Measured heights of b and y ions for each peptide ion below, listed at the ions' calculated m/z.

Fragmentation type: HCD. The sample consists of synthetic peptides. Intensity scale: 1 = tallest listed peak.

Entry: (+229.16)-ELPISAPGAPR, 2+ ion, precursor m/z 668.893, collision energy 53
175.1190|0.29 = y1
272.1717|0.19 = y2
343.2088|0.03 = y3
359.2128|1.00 = b1
400.2303|0.02 = y4
472.2969|0.37 = b2
497.2831|0.09 = y5
568.3202|0.02 = y6
569.3496|0.07 = b3
655.3522|0.03 = y7
682.4337|0.05 = b4
769.4657|0.04 = b5
865.4890|0.03 = y9

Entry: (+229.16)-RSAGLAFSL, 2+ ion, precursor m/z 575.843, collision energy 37
132.1019|0.23 = y1
219.1339|0.76 = y2
301.1846|0.07 = b4++
357.7266|0.29 = b5++
366.2024|0.06 = y3
386.2713|0.06 = b1
393.2452|1.00 = b6++
466.7794|0.79 = b7++
473.3033|0.02 = b2
510.2954|0.56 = b8++
544.3405|0.02 = b3
601.3619|0.07 = b4
714.4460|0.19 = b5
785.4831|0.56 = b6
932.5515|0.15 = b7
1019.5836|0.04 = b8

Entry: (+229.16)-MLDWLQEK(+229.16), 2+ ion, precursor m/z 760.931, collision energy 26
361.2107|0.27 = b1
376.2757|0.26 = y1
474.2948|0.18 = b2
505.3183|0.15 = y2
589.3217|1.00 = b3
633.3769|0.26 = y3
746.4610|0.19 = y4
775.4010|0.18 = b4
888.4851|0.19 = b5
932.5403|0.79 = y5
1016.5436|0.10 = b6
1047.5673|0.19 = y6
1145.5863|0.14 = b7
1160.6512|0.17 = y7

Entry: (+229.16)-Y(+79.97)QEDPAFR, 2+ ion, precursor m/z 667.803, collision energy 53
175.1190|1.00 = y1
322.1874|0.13 = y2
393.2245|0.08 = y3
473.1999|0.25 = b1
490.2773|0.62 = y4
601.2584|0.13 = b2
730.3010|0.07 = b3
845.3280|0.13 = b4